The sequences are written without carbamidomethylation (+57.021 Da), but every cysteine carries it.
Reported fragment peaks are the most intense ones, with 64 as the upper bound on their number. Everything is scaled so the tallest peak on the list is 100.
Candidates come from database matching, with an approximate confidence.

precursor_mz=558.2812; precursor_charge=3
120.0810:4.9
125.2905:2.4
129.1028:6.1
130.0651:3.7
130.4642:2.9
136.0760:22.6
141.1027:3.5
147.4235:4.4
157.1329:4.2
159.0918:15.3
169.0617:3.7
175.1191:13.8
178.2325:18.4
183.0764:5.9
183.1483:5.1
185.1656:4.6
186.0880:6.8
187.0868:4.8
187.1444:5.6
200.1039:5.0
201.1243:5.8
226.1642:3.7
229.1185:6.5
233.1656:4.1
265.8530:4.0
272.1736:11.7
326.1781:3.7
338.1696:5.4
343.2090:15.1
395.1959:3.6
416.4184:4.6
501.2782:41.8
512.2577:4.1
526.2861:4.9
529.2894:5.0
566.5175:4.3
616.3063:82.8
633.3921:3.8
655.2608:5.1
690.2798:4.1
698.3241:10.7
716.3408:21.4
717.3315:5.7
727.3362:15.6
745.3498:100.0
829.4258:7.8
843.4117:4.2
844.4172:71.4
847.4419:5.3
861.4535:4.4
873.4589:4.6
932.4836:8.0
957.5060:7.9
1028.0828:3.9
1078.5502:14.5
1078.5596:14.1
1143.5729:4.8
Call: AQSGSVWIVEN(+0.98)GTPAR
Est. probability: 0.99
Modified residues: deamidation on N11
Chemical formula: C72H113N21O25
Theoretical neutral mass: 1671.8216 Da
Matched intensity: 65%
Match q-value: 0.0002
Taxon: Trichoplusia ni
Neutral mass: 1671.822 Da
Fragment ions:
| m/z | ion |
|---|---|
| 175.1191 | y1+ |
| 343.2090 | y3+ |
| 501.2782 | y5+ |
| 616.3063 | y6+ |
| 745.3498 | y7+ |
| 844.4172 | y8+ |
| 957.5060 | y9+ |
| 1143.5729 | y10+ |
| 200.1039 | b2+ |
| 716.3408 | b7+ |
| 829.4258 | b8+ |
| 326.1781 | y3-NH3+ |
| 727.3362 | y7-H2O+ |
| 183.0764 | b2-NH3+ |
| 698.3241 | b7-H2O+ |
| 201.1243 | int. VE-CO |
| 229.1185 | int. VE |
| 159.0918 | W immonium |

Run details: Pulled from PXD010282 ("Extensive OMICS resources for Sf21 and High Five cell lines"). Species listed for the study: Spodoptera frugiperda and Trichoplusia ni. Enzyme used for proteolysis: trypsin. Fragments with a clear isotope pattern were recalculated as singly charged ions.